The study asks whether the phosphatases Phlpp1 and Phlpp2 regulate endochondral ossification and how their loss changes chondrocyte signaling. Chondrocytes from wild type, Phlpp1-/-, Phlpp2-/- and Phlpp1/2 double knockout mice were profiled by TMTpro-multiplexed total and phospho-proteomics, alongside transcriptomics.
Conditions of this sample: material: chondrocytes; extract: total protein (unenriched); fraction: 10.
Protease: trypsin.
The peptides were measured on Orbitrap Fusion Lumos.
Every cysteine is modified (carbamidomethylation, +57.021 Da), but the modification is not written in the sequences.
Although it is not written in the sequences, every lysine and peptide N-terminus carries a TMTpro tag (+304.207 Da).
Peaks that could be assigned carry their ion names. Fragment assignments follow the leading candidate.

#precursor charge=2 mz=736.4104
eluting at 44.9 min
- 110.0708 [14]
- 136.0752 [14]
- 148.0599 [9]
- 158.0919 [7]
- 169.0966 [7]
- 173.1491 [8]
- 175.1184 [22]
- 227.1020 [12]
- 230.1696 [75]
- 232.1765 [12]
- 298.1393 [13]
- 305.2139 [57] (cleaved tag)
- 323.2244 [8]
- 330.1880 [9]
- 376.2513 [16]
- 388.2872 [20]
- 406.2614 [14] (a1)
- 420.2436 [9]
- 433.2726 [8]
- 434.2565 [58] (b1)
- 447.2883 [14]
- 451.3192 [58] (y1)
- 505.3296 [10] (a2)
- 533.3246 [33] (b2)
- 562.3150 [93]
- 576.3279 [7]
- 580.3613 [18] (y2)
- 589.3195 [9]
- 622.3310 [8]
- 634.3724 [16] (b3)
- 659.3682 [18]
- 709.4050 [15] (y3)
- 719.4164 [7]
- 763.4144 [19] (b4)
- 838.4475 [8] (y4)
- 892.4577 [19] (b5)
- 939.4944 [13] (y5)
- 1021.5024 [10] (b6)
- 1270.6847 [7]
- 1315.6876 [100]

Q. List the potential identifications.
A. EVTEEEK 99%

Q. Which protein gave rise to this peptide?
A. Histone deacetylase 1 (Hdac1, O09106), residues 458 to 464.

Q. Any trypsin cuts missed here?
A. Zero missed sites.

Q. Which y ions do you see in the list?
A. y1, y2, y3, y4 and y5.

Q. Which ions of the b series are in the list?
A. b1, b2, b3, b4, b5 and b6.